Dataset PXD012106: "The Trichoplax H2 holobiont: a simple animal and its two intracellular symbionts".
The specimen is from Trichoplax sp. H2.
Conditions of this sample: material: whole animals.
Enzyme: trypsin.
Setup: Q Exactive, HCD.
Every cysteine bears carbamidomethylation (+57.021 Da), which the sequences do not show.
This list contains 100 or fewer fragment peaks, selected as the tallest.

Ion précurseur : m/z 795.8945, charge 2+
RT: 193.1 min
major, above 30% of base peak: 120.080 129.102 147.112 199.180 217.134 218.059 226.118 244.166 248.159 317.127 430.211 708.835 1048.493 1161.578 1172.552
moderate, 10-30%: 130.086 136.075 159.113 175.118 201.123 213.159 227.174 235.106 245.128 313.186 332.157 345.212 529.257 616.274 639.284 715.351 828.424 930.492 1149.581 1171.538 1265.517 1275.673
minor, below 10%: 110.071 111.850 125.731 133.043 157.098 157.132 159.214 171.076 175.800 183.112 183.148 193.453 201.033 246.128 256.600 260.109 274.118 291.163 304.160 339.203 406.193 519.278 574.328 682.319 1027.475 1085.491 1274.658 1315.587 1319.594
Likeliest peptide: GCVLITCEEALTPK (confident, 99%)
Modifications: only the fixed ones | Chemical formula: C67H115N17O23S2 | Monoisotopic mass: 1589.7793 Da | Mass error: -3.1 ppm | Explained intensity: 36% | From protein: NB-ARC domain-containing protein (TRIADDRAFT_59079, B3S4G8) | Location: 264-277
Assignments: [(147.112, "y_1"), (244.166, "y_2"), (345.212, "y_3"), (1048.493, "y_9"), (1161.578, "y_10"), (1274.658, "y_11"), (218.059, "b_2"), (317.127, "b_3"), (430.211, "b_4"), (129.102, "y_1-H2O"), (130.086, "y_1-NH3"), (133.043, "C(cam) immonium")]